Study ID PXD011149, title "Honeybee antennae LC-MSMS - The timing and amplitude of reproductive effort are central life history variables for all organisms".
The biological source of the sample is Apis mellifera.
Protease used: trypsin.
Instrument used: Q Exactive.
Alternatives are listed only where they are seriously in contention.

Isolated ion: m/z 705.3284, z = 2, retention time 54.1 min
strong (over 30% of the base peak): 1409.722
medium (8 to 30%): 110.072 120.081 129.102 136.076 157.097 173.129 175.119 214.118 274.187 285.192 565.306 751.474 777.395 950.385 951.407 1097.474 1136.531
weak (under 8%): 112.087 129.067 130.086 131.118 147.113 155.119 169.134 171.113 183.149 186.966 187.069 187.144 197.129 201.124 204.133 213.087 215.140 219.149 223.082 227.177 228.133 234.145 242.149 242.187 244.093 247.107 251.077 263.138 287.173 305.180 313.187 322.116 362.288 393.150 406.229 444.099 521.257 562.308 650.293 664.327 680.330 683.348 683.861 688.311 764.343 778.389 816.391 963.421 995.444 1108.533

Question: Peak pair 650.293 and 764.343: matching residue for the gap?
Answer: The residue mass of asparagine (N) is 114.043, which matches the gap of 114.050.

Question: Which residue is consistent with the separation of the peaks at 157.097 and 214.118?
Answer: Gap 57.021: glycine (G), residue mass 57.021.

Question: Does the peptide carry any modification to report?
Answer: Yes. The peptide carries the following: carbamylation on the N-terminus.

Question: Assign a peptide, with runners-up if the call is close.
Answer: (carb)-IGVFGENEDTTGK
Estimated probability: 90%

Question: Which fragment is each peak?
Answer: 120.081 -> imm F | 129.102 -> a1 | 130.086 -> y1-NH3 | 147.113 -> y1 | 157.097 -> b1 | 204.133 -> y2 | 214.118 -> b2 | 285.192 -> a3 | 287.173 -> y3-H2O | 305.180 -> y3 | 313.187 -> b3 | 406.229 -> y4 | 521.257 -> y5 | 650.293 -> y6 | 764.343 -> y7 | 1097.474 -> y10

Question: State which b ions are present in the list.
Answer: b1, b2 and b3.

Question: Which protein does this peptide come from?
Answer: Calcium-transporting ATPase (410371, A0A7M7GXB9), residues 639 to 651.